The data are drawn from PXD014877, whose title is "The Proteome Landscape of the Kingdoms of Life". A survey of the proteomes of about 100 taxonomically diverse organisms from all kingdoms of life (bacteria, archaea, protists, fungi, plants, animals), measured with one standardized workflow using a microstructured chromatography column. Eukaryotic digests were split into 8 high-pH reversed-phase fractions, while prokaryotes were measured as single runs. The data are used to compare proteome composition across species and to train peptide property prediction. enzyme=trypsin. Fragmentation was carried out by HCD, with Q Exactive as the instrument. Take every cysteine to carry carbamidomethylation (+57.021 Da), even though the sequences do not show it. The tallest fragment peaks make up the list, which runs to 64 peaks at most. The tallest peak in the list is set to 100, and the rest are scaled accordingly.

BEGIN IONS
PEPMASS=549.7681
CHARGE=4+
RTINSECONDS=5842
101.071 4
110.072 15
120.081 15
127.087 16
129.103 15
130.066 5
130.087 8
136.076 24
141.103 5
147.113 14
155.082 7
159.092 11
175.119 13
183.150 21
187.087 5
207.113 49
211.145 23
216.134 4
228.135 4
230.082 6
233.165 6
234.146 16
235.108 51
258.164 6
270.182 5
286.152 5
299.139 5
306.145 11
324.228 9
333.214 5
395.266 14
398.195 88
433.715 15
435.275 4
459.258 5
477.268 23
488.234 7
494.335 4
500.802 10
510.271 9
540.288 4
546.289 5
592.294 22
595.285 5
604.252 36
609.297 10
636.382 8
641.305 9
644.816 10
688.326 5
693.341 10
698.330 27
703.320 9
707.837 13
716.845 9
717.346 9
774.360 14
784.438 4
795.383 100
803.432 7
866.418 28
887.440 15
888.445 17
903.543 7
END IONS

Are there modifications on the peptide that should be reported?
No, nothing to report.

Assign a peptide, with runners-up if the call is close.
  VWGNHMLHLEASGATDGSVSK, 99%

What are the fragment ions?
110.07 is H immonium, 129.10 is y1-H2O, 130.09 is y1-NH3, 147.11 is y1, 159.09 is W immonium, 216.13 is y2-H2O, 234.15 is y2, 258.16 is a2, 286.15 is b2, 333.21 is y3, 459.26 is y5-H2O, 477.27 is y5, 488.23 is b8 2+, 592.29 is y6, 609.30 is b10 2+, 644.82 is b11 2+, 688.33 is b12 2+, 693.34 is y7, 707.84 is b13-H2O 2+, 716.85 is b13 2+, 717.35 is b13 2+ M+1

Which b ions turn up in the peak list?
b2, b8, b10, b11, b12 and b13.

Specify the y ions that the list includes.
y1, y2, y3, y5, y6 and y7.

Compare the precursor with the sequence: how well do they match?
The deviation from the calculated m/z of 549.7680 is +0.2 ppm.

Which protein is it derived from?
La ribonucleoprotein 4B (LARP4B, A0A8V0XS45, Gallus gallus), residues 1154 to 1174.